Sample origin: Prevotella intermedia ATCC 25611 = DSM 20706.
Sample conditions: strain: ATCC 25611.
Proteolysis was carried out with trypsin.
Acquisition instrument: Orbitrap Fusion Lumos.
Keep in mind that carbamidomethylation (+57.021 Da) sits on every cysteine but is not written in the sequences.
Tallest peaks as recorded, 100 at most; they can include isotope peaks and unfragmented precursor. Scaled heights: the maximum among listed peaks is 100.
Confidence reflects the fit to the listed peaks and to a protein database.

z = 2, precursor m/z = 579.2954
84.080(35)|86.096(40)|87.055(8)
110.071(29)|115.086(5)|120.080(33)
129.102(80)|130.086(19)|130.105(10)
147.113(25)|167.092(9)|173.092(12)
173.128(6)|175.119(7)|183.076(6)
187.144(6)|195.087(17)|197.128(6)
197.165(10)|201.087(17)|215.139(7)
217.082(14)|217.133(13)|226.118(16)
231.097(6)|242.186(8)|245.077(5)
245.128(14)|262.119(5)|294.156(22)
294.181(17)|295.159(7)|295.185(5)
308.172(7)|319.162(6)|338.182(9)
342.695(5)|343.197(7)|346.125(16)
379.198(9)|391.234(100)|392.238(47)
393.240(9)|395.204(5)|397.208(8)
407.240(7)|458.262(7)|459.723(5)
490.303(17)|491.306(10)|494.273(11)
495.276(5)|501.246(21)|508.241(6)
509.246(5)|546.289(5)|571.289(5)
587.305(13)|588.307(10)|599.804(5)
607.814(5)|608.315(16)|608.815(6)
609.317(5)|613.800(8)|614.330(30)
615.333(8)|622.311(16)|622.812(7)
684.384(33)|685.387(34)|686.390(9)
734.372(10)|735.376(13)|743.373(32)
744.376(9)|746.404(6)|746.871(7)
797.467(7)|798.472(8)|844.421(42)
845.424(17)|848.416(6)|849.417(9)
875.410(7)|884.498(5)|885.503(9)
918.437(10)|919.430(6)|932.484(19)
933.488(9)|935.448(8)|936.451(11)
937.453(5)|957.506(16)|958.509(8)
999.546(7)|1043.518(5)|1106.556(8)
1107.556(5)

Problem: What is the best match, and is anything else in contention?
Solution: EALTELYYR (confidence 0.99)

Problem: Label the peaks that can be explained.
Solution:
- 86.10: immonium L/I
- 173.09: a2+
- 175.12: y1+
- 183.08: b2-H2O+
- 201.09: b2+
- 338.18: y2+
- 397.21: b4-H2O+
- 501.25: y3+
- 614.33: y4+
- 615.33: y4+ M+1
- 743.37: y5+
- 744.38: y5+ M+1
- 844.42: y6+
- 845.42: y6+ M+1
- 957.51: y7+
- 958.51: y7+ M+1
Apparently also in the isolation window: KLTDEFNSIGHVPFK, 3+, precursor 577.97. Ions: y1+ 147.11, b2+ 242.19, y2+ 294.18, y3+ 391.23, b4+ 458.26, y4+ 490.30, b5+ 587.31, y6+ 684.38, b6+ 734.37, y7+ 797.47, b7+ 848.42, y8+ 884.50, b8+ 935.45